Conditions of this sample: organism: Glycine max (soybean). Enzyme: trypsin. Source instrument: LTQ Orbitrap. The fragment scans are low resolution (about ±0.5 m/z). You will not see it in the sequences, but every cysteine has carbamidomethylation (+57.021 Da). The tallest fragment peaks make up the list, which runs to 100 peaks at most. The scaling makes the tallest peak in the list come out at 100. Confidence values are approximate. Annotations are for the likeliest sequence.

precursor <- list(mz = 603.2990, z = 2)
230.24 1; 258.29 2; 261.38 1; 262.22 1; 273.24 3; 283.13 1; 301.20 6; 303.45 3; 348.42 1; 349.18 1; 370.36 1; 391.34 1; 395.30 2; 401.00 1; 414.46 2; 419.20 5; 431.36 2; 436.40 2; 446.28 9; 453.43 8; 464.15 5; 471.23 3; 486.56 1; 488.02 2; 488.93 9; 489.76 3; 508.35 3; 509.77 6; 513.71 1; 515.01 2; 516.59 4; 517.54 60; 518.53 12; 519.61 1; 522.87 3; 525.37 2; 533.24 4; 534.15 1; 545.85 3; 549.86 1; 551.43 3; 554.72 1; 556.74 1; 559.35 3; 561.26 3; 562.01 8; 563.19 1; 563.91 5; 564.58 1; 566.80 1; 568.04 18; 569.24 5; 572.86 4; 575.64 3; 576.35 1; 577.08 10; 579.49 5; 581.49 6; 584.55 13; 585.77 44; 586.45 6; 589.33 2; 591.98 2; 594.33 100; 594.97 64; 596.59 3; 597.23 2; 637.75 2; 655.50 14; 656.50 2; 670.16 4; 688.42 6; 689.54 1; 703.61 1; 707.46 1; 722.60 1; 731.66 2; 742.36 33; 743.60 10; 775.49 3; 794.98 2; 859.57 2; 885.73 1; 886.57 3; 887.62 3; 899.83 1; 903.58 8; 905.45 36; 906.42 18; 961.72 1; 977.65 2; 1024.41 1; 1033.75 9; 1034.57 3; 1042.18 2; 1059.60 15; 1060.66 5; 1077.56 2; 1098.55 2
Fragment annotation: p-H2O^2+ at 594.33; y10^2+ at 517.54; y8 at 905.45; y7 at 742.36; y8 iso1 at 906.42; y11^2+ at 568.04; b11 at 1059.60; y6 at 655.50; y9^2+ at 488.93; b5-H2O at 446.28; y10 at 1033.75; b9 at 903.58; y8^2+ at 453.43; b7 at 688.42; b4 at 301.20; b11 iso1 at 1060.66; b6-H2O at 533.24; b8 at 775.49; y10 iso1 at 1034.57; y3 at 303.45; b9-NH3 at 886.57; a4 at 273.24; b6 at 551.43; y4 at 431.36; y6 iso1 at 656.50; b6-H2O iso1 at 534.15; b7 iso1 at 689.54
Assignment: ATGAYSHSQGVK
Assignment confidence: 0.99
Calculated mass: 1204.5836 Da; Precursor error: -0.2 ppm; Share of listed intensity explained: 55%; Backbone bonds with an ion: 10 of 11; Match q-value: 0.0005; Observed mass: 1204.583 Da